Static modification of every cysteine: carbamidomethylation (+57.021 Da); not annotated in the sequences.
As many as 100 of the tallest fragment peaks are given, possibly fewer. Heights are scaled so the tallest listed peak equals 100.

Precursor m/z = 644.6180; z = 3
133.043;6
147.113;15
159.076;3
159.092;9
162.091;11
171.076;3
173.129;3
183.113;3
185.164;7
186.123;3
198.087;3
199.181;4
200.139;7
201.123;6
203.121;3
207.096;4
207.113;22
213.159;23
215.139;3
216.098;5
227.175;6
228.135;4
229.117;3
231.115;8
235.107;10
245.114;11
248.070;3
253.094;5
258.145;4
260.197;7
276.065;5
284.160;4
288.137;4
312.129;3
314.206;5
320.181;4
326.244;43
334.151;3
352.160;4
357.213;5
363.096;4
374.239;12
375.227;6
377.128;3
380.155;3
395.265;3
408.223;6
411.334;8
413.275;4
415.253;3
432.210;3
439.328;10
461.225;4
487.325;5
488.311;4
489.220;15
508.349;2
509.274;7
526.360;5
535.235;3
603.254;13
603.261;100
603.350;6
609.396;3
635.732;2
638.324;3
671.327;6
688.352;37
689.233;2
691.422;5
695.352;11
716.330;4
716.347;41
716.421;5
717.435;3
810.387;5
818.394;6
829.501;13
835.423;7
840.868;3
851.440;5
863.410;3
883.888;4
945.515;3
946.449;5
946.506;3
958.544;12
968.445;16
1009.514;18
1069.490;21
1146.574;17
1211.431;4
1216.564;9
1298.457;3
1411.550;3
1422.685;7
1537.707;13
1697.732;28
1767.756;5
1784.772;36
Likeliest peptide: FSCDFEHGTCGFINLK [99%]
Modifications: only the fixed ones; Monoisotopic mass: 1930.8342 Da; Explained intensity: 25%; Protein match: Trypsin-containing gene product B (trypsinB, A0A1T4JH32); Taxon: Nematostella vectensis; Measured neutral mass: 1930.832 Da; Residues the ladder does not order: F5-E6, G8-T9, C10-G11
Fragment matches: 133.043 = immonium C(cam) | 147.113 = y_1 | 207.113 = a_2 | 235.107 = b_2 | 260.197 = y_2 | 357.213 = y_3-NH3 | 363.096 = int SCD | 374.239 = y_3 | 377.128 = b_3-H2O | 487.325 = y_4 | 840.868 = y_14-NH3++ | 851.440 = y_7 | 883.888 = y_15-H2O++ | 1009.514 = y_9 | 1146.574 = y_10 | 1298.457 = b_11 | 1422.685 = y_12 | 1537.707 = y_13 | 1697.732 = y_14 | 1784.772 = y_15

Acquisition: Organism of origin: Nematostella vectensis. Proteins were proteolysed with trypsin. MS instrument: Q Exactive. Fragment peaks have been charge-reduced to 1+ wherever their charge could be determined.